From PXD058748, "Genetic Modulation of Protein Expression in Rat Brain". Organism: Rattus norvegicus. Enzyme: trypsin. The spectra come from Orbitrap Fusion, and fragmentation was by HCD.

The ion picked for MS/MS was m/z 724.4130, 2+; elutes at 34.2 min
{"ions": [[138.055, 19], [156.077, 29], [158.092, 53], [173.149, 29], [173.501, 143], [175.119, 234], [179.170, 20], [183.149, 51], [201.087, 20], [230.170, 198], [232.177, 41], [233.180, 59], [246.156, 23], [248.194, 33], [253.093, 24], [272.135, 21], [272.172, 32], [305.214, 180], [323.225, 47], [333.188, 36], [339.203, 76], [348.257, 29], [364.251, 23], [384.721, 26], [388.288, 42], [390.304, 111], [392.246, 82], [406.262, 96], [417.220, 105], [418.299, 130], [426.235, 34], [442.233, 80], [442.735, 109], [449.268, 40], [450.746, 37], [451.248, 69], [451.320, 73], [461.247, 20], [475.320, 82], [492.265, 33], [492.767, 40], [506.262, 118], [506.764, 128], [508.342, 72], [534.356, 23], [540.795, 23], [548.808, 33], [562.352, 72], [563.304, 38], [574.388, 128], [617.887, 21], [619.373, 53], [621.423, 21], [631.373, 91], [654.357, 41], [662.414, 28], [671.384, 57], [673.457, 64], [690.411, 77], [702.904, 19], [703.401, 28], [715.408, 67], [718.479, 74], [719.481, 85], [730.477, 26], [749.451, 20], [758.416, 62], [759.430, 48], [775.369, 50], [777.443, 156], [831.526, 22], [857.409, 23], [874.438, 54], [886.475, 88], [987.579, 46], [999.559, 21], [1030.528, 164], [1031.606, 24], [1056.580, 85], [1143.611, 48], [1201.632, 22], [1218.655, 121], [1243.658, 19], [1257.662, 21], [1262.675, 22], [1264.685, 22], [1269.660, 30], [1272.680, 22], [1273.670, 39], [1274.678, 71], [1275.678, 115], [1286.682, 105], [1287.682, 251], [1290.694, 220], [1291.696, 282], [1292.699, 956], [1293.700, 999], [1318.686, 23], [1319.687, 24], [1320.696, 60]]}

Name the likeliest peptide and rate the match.
(tmtpro)-SGLGASPLQSAR [0.99]

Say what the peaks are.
[(158.092, "y1-NH3+"), (175.119, "y1+"), (246.156, "y2+"), (305.214, "intact tag"), (333.188, "y3+"), (364.251, "a1+"), (392.246, "b1+"), (449.268, "b2+"), (461.247, "y4+"), (534.356, "a3+"), (562.352, "b3+"), (619.373, "b4+"), (654.357, "y6-NH3+"), (662.414, "a5+"), (671.384, "y6+"), (690.411, "b5+"), (715.408, "parent-H2O++"), (749.451, "a6+"), (758.416, "y7+"), (759.430, "b6-H2O+"), (777.443, "b6+"), (886.475, "y9+"), (987.579, "b8+"), (999.559, "y10+"), (1056.580, "y11+")]

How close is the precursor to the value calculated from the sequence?
Against the calculated m/z of 724.4130, the error is -0.1 ppm.

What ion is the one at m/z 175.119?
The peak at m/z 175.119 is assigned to y1+, which represents the last residue (R), charge 1+.

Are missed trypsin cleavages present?
None were missed.